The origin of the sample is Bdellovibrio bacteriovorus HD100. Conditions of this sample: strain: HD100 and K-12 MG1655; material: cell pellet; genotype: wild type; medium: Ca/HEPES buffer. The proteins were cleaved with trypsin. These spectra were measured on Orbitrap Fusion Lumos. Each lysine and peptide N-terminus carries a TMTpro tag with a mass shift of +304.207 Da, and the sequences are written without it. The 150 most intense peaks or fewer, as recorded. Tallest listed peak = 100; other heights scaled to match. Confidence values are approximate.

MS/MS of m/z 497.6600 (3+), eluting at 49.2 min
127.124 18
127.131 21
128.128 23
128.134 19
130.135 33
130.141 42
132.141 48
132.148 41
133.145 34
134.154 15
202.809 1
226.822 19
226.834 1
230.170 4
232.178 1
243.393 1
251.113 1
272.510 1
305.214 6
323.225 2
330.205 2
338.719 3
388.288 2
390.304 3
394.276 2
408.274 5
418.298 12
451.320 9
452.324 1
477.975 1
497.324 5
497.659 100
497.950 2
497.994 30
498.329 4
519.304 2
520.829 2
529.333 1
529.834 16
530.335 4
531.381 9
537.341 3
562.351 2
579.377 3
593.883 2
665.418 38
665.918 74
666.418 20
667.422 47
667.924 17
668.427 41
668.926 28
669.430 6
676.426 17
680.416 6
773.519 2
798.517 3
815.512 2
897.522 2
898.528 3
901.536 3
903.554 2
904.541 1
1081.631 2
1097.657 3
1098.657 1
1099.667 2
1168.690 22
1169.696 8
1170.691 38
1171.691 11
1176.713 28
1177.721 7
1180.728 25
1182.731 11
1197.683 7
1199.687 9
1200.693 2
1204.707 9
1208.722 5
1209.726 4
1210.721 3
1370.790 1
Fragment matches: {"451.320": "y1", "579.377": "y2", "676.426": "y3", "338.719": "y3^2+", "537.341": "y6^2+", "418.298": "b1", "531.381": "b2", "408.274": "b4^2+", "520.829": "b6^2+", "562.351": "y2-NH3", "330.205": "y3-NH3^2+", "815.512": "y4-NH3", "798.517": "b4-NH3", "390.304": "a1", "497.659": "p^3+", "305.214": "whole tag", "127.124": "tag reporter", "127.131": "tag reporter", "128.128": "tag reporter", "128.134": "tag reporter", "130.135": "tag reporter", "130.141": "tag reporter", "132.141": "tag reporter", "132.148": "tag reporter", "133.145": "tag reporter", "134.154": "tag reporter", "452.324": "y1 isotope", "497.994": "p^3+ isotope", "498.329": "p^3+ 2nd isotope"}
First choice: LLQRPQK 0.99
Calculated mass: 1489.9590 Da; Share of listed intensity explained: 48%; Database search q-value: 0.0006; Measured neutral mass: 1489.958 Da; Residues whose order the peaks leave open: Q3-R4